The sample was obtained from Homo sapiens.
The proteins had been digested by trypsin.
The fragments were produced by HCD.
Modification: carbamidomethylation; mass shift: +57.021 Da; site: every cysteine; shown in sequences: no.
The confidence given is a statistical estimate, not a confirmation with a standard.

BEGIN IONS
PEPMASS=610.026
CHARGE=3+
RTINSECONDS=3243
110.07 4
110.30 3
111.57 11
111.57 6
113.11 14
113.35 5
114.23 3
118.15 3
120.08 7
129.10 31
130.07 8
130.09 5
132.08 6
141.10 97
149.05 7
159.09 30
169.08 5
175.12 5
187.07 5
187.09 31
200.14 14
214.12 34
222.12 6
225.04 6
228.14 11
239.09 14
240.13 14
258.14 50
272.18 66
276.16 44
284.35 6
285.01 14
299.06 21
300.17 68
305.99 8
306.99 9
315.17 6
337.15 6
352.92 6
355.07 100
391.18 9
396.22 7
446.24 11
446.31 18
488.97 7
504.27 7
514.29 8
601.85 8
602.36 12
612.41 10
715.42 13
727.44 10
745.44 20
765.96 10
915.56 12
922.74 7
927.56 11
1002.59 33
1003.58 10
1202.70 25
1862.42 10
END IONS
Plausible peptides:
1) IWVNISLSGIKIIDEK: almost certain
Chemical formula: C85H142N20O24
Theoretical neutral mass: 1827.0506 Da
Share of listed intensity explained: 51%
Cleavages seen: 9 of 15
Protein match: Disabled homolog 2 (DAB2, P98082)
Position in protein: 93-108
Organism: Homo sapiens
Stretches of unproven order: I1-W2, N4-I5, S6-L7, G9-I10, K11-I12, E15-K16
Marked peaks:
m/z 276.16: y2
m/z 391.18: y3
m/z 504.27: y4
m/z 745.44: y6
m/z 915.56: y8
m/z 1002.59: y9
m/z 1202.70: y11
m/z 601.85: y11^2+
m/z 715.42: y13^2+
m/z 300.17: b2
m/z 129.10: y1-H2O
m/z 130.09: y1-NH3
m/z 258.14: y2-H2O
m/z 130.07: y2-NH3^2+
m/z 187.09: y3-H2O^2+
m/z 727.44: y6-H2O
m/z 272.18: a2
m/z 200.14: internal NI-CO
m/z 214.12: internal VN
m/z 228.14: internal NI
m/z 315.17: internal NIS
m/z 159.09: imm W